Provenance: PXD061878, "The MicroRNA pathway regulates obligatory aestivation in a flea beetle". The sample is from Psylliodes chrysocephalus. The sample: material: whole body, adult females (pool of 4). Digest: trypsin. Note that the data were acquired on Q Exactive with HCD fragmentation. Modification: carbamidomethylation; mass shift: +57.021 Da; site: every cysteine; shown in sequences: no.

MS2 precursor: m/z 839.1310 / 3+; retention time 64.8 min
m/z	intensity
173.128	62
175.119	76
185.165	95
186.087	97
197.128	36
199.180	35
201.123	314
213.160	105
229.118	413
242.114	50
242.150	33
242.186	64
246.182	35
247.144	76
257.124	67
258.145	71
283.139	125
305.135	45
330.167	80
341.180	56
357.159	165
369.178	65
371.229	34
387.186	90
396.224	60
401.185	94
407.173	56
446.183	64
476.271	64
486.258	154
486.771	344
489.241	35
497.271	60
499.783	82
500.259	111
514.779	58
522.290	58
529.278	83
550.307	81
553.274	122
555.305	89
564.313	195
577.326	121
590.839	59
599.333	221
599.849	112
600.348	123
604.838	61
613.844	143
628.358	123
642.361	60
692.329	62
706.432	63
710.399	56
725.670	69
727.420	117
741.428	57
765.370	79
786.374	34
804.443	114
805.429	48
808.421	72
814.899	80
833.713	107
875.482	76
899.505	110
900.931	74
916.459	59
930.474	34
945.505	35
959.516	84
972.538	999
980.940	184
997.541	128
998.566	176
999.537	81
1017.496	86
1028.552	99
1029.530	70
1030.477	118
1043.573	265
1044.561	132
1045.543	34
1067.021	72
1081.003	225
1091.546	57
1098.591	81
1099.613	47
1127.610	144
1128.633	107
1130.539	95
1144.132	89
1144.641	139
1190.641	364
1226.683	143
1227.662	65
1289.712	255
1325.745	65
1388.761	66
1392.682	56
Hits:
1) VETGVLKPGM(+15.99)VVVFAPANITTEVK: 0.95
PTMs: oxidation on M10
Molecular formula: C114H191N27O34S
Precursor error: -2.2 ppm
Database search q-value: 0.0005
From protein: Elongation factor 1-alpha (PSYICH_LOCUS4170, A0A9P0CKU5)
Protein positions: 267-290
Taxon: Psylliodes chrysocephalus
Stretches of unproven order: V1-E2, K7-M10, N18-I19, T21-E22, V23-K24
Ions assigned: 972.54 = y9 | 229.12 = b2 | 1190.64 = y11 | 486.77 = y9^2+ | 201.12 = a2 | 1043.57 = y10 | 1289.71 = y12 | 599.33 = b6 | 564.31 = b11^2+ | 486.26 = b5 | 1127.61 = b11 | 613.84 = b12^2+ | 1226.68 = b12 | 1144.64 = y22^2+ M+1 | 283.14 = int. PAN | 577.33 = y5 | 804.44 = y7 | 213.16 = int. VL | 1028.55 = b10 | 186.09 = int. AN | 185.17 = int. VL-28 | 401.19 = int. PGM(+15.99)V | 387.19 = b4 | 1144.13 = y22^2+ | 555.31 = b11-18^2+ | 330.17 = b3 | 875.48 = y8 | 247.14 = int. VF | 258.15 = int. TGV | 1388.76 = y13 | 1325.75 = b13 | 369.18 = b4-18 | 242.19 = int. LK | 476.27 = y4 | 604.84 = b12-18^2+ | 396.22 = int. PANI | 497.27 = int. PANIT | 514.78 = b10^2+ | 522.29 = y10^2+ | 710.40 = b7-17 | 1099.61 = a11 | 246.18 = y2 | 371.23 = int. TGVL